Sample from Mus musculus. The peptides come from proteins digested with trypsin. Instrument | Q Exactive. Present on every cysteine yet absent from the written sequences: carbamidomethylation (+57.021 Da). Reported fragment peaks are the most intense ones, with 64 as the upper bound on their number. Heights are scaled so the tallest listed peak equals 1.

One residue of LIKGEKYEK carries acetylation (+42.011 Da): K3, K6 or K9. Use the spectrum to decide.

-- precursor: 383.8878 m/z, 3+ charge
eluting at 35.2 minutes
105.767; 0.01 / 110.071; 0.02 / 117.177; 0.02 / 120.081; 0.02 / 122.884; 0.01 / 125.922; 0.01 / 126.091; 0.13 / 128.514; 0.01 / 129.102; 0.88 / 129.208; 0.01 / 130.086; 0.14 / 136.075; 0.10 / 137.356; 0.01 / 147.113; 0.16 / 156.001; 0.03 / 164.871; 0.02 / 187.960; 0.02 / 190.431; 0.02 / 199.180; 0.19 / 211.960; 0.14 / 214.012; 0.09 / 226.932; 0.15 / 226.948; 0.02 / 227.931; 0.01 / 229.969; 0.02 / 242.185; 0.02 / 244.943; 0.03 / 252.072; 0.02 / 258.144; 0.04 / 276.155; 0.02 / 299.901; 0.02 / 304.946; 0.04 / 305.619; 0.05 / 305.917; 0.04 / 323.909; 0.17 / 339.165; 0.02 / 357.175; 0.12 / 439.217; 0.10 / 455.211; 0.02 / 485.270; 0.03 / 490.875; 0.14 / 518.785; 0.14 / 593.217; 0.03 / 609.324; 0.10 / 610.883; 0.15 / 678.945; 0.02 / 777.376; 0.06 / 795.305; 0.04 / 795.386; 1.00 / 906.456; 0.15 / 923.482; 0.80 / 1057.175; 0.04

The residue carrying it is K6: LIKGEK(ac)YEK. The observation of y4 at 609.324 and y6 at 795.386 is consistent with K6 and inconsistent with K3. When tested against y1 at 147.113, y2 at 276.155 and y3 at 439.217, the placement at K6 holds and the placement at K9 does not.

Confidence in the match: almost certain, 99%
Assignments: y6 = 795.386; y1-H2O = 129.102; y7 = 923.482; a2 = 199.180; y1 = 147.113; y7-NH3 = 906.456; y8++ = 518.785; y1-NH3 = 130.086; Imm-K(ac)-NH3 = 126.091; int. GEK(ac) = 357.175; Imm-Y = 136.075; y4 = 609.324; y3 = 439.217; y6-H2O = 777.376; y2-H2O = 258.144; int. KGEK(ac) = 485.270; int. GEK(ac)-H2O = 339.165; int. IK = 242.185; y2 = 276.155